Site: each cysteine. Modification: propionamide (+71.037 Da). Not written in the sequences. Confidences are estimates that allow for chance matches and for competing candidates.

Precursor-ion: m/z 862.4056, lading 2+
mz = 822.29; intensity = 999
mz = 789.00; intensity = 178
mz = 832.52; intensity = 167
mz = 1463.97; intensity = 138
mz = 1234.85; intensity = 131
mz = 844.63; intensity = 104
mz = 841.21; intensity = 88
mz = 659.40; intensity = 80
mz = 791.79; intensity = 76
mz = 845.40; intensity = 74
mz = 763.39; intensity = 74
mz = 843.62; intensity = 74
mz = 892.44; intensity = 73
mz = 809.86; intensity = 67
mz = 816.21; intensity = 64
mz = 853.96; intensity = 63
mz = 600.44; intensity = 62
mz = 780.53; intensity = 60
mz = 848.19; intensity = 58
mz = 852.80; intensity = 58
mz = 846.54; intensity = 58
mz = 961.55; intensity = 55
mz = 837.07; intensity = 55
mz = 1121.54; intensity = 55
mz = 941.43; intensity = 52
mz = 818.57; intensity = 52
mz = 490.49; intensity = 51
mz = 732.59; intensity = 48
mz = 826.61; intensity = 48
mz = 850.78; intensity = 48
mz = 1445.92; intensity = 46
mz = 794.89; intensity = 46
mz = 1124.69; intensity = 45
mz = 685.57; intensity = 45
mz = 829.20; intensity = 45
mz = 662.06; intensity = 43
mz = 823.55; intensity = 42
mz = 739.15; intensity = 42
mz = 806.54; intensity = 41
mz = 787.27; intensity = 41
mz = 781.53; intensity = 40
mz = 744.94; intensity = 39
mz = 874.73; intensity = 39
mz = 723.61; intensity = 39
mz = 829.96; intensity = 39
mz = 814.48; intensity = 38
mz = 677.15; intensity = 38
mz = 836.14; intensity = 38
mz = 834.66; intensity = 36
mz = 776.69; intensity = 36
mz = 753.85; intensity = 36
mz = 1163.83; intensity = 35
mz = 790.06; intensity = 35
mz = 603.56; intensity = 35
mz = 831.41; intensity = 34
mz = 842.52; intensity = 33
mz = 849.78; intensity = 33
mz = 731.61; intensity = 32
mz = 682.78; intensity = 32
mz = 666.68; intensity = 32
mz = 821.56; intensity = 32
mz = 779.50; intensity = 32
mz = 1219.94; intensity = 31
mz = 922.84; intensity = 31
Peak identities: 600.44 is b5, 731.61 is y6, 763.39 is b6, 814.48 is y7-H2O, 832.52 is y7, 892.44 is b7, 961.55 is y8, 1121.54 is b9, 1124.69 is y9
Rank 1: DIENQYETQITQIE
Assignment confidence: 99%
Modified residues: none
Calculated mass: 1722.7948 Da
Error: +1.1 ppm
Intensity explained: 13%
Source protein: Keratin, type I cytoskeletal 9 (KRT9, P35527)
Termini: one end was not made by the enzyme
Residues the ladder does not order: D1-Q5, I10-E14

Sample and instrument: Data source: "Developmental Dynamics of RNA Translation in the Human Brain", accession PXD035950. The sample was obtained from Homo sapiens. Sample details: material: neurons. Digestion of the proteins employed trypsin. The mass spectrometer used was LTQ Orbitrap Velos, with CID as the fragmentation method. Fragment masses are of low resolution, good to about 0.5 m/z.